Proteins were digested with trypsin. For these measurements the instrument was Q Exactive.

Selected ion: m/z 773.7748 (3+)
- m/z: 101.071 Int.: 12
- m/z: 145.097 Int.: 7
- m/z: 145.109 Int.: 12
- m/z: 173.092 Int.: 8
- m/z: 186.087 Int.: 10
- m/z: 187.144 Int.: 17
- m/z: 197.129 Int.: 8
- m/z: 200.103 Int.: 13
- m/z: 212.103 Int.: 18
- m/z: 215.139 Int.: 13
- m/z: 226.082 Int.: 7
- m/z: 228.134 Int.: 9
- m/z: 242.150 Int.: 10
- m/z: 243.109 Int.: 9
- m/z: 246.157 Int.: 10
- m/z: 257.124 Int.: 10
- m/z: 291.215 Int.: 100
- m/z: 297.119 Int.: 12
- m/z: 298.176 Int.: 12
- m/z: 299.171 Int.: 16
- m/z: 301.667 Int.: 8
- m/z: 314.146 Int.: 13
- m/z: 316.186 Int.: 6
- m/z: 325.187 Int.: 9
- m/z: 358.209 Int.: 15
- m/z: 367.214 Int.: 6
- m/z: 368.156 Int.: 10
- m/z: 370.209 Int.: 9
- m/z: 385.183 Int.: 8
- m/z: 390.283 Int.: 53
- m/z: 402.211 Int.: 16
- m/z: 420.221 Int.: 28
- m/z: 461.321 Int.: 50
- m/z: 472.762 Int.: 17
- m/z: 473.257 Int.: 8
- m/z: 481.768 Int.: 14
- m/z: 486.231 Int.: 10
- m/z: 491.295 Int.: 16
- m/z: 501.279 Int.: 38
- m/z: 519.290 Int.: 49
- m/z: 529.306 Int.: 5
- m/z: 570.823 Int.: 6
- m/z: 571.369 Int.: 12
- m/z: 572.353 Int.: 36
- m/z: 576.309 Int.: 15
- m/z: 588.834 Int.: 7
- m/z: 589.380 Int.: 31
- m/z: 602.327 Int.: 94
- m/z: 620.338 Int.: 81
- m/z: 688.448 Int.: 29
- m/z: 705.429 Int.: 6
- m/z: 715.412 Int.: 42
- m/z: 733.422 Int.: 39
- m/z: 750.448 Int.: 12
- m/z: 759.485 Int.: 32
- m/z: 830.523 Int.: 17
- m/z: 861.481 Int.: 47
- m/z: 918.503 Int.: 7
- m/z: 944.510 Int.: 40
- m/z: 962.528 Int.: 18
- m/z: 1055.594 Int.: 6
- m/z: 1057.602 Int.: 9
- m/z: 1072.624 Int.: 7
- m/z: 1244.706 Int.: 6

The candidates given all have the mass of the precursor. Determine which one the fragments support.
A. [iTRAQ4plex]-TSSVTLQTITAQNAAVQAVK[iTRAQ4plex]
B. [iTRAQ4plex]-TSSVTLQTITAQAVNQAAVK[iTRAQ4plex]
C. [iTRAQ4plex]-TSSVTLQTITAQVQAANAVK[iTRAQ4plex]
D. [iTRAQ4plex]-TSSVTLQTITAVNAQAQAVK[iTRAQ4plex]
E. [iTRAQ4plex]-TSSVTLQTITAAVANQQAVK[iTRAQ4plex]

Choice A ([iTRAQ4plex]-TSSVTLQTITAQNAAVQAVK[iTRAQ4plex]). Matches among the b and y ions: 16 for A, 12 for B, 12 for C, 13 for D and 13 for E.

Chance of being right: 0.99
Identified fragments:
* 291.215 = y(1)
* 602.327 = b(5)-H2O
* 620.338 = b(5)
* 390.283 = y(2)
* 461.321 = y(3)
* 519.290 = b(4)
* 861.481 = b(7)
* 715.412 = b(6)-H2O
* 944.510 = b(8)-H2O
* 733.422 = b(6)
* 501.279 = b(4)-H2O
* 572.353 = y(4)-NH3
* 759.485 = y(6)
* 589.380 = y(4)
* 688.448 = y(5)
* 420.221 = b(3)
* 962.528 = b(8)
* 187.144 = internal-TL-CO
* 830.523 = y(7)
* 299.171 = internal-AVQ
* 402.211 = b(3)-H2O
* 491.295 = a(4)
* 314.146 = internal-AQN
* 215.139 = internal-TL
* 200.103 = internal-AQ
* 101.071 = imm. Q
* 571.369 = y(4)-H2O
* 145.109 = whole tag
* 298.176 = internal-TIT-H2O
* 186.087 = internal-NA
* 242.150 = internal-LQ
* 257.124 = internal-NAA
* 246.157 = b(1)
* 243.109 = internal-QN
* 1057.602 = b(9)-H2O
* 228.134 = internal-VQ
* 370.209 = internal-AAVQ
* 173.092 = internal-TA
* 385.183 = internal-AQNA
* 197.129 = internal-TL-H2O
* 1072.624 = y(9)
* 145.097 = internal-TA-CO
* 705.429 = a(6)
* 316.186 = internal-TIT
* 1244.706 = y(11)
* 1055.594 = y(9)-NH3